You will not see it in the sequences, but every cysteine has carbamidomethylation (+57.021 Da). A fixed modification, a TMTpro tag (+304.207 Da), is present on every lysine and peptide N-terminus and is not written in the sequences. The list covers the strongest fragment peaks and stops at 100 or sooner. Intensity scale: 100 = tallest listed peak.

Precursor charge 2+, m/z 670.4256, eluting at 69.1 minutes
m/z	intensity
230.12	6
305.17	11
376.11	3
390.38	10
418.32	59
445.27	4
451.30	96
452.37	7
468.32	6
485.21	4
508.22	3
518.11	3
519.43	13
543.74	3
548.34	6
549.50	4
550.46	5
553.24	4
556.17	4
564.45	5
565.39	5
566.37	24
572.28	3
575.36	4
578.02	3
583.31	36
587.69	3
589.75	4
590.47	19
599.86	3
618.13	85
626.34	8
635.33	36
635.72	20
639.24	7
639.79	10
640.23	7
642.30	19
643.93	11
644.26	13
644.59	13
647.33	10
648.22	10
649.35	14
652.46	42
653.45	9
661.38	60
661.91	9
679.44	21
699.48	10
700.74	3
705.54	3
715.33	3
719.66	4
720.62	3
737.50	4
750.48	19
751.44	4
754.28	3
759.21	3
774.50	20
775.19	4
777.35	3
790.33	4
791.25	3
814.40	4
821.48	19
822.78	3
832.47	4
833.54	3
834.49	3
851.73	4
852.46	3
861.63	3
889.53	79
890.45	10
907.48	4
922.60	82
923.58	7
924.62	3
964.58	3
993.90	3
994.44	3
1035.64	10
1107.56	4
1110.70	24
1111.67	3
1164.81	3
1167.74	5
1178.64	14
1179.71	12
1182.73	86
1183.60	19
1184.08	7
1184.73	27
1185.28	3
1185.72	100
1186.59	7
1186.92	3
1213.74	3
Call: ITAALDK
Certainty: high
Other possibilities: nothing close
Chemical formula: C48[13C]14H108N10[15N]4O17
Monoisotopic mass: 1338.8368 Da
Share of listed intensity explained: 35%
Bonds covered: 6 of 6
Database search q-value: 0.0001
From protein: NTP pyrophosphohydrolase MazG putative catalytic core domain-containing protein (KY5_2578, A0A291Q7U5)
Organism: Streptomyces formicae
Precursor neutral mass: 1338.837 Da
Order not shown by the fragments: none
Peak identities: 390.38 a1; 418.32 b1; 451.30 y1; 452.37 y1 iso1; 519.43 b2; 548.34 y2-H2O; 566.37 y2; 590.47 b3; 679.44 y3; 750.48 y4; 751.44 y4 iso1; 774.50 b5; 821.48 y5; 889.53 b6; 890.45 b6 iso1; 922.60 y6; 923.58 y6 iso1

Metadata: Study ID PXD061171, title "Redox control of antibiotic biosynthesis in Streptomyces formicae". Organism of origin: Streptomyces formicae. Sample details: material: whole-cell biomass; medium: SFM agar; time: 5 days growth. Proteins were proteolysed with trypsin. Fragment spectra were generated by CID and measured on Orbitrap Eclipse. MS2 resolution: low (0.5 m/z tolerance).